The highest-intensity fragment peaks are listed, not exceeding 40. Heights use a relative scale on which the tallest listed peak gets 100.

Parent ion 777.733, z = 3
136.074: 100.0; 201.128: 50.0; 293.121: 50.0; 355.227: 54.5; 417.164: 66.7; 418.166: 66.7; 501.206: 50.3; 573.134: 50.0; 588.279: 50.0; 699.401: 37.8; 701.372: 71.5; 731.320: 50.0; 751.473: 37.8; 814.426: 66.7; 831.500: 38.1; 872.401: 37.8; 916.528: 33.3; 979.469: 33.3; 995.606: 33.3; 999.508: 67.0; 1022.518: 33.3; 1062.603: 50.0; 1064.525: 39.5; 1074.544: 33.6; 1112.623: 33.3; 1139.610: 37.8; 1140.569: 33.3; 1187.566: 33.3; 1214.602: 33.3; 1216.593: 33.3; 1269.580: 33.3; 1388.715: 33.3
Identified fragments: Imm-Y at 136.074, b4+ at 355.227, y5+ at 588.279, y6+ at 701.372, y7+ at 814.426, b10+ at 1062.603, b12+ at 1388.715
Top candidate: LGLALNFSVFYYEILNSPDR
Estimated confidence: 90%
Lower-ranked matches: none
Mods: none; Molecular formula: C110H163N25O31; Monoisotopic mass: 2330.1947 Da; Share of listed intensity explained: 29%; Backbone bonds with an ion: 6 of 19; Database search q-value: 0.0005; Species: Homo sapiens; Order not shown by the fragments: L1-A4, L5-F10, N16-R20

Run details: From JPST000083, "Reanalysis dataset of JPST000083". Species sampled: Homo sapiens. Sample conditions: strain: 414C2 induced pluripotent stem cell line; material: cells. Proteins were subjected to digestion with trypsin. The instrument was TripleTOF 5600.